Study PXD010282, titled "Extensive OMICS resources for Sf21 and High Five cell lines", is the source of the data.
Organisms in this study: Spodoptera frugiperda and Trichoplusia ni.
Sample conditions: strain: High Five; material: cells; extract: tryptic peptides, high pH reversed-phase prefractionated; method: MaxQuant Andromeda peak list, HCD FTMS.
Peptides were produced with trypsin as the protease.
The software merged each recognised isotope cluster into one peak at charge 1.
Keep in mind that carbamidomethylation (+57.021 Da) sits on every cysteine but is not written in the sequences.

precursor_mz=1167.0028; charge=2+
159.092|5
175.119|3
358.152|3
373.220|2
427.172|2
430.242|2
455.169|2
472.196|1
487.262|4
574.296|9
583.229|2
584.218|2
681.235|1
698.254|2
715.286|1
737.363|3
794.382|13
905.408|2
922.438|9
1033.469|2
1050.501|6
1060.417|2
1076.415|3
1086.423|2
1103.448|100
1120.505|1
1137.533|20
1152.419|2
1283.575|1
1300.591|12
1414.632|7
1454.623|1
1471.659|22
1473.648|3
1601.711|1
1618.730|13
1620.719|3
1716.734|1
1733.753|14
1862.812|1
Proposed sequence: GGWGNQDFGNYSQQGYSGGPTR (99%)
Chemical formula: C100H137N31O35
Calculated monoisotopic mass: 2331.9893 Da
Precursor mass error: +0.7 ppm
Protein match: Heterogeneous nuclear ribonucleoprotein A1-like (LOC113505895, A0A7E5WW95)
Neutral mass: 2331.991 Da
Residues whose order the peaks leave open: G1-G4, P20-T21
Peak annotations: Imm-W at 159.09, y1 at 175.12, b4 at 358.15, y3 at 373.22, y4 at 430.24, b5-NH3 at 455.17, b5 at 472.20, y5 at 487.26, y6 at 574.30, b6-NH3 at 583.23, b7-NH3 at 698.25, b7 at 715.29, y7 at 737.36, y8 at 794.38, y9-NH3 at 905.41, y9 at 922.44, y10-NH3 at 1033.47, y10 at 1050.50, y11-NH3 at 1120.51, y11 at 1137.53, y12-NH3 at 1283.58, y12 at 1300.59, y13 at 1414.63, y14-NH3 at 1454.62, y14 at 1471.66, y15-NH3 at 1601.71, y15 at 1618.73, y16-NH3 at 1716.73, y16 at 1733.75